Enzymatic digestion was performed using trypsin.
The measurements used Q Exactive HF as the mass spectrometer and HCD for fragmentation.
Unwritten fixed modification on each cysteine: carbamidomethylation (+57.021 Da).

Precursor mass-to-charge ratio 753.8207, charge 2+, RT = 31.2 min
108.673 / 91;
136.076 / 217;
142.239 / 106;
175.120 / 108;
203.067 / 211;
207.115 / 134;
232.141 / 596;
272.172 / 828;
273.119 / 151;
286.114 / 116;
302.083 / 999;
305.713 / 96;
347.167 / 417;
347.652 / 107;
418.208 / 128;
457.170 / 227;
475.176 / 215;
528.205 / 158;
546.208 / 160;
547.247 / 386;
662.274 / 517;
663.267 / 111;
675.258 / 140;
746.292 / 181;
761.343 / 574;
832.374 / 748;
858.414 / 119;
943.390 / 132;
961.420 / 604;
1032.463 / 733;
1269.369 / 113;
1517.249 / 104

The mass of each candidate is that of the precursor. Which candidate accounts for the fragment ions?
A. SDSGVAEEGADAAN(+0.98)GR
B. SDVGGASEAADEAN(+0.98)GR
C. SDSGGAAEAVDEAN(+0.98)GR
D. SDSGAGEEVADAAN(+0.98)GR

SDSGGAAEAVDEAN(+0.98)GR, labeled C.

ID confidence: 99%
Marked peaks:
y_8 832.374
y_10 1032.463
y_9 961.420
y_2 232.141
y_7 761.343
y_6 662.274
y_3 347.167
y_5 547.247
b_6-H2O 457.170
b_6 475.176
b_2 203.067
b_9 746.292
b_7 546.208
b_7-H2O 528.205
internal SGGA 273.119
b_8 675.258
y_4 418.208
y_1 175.120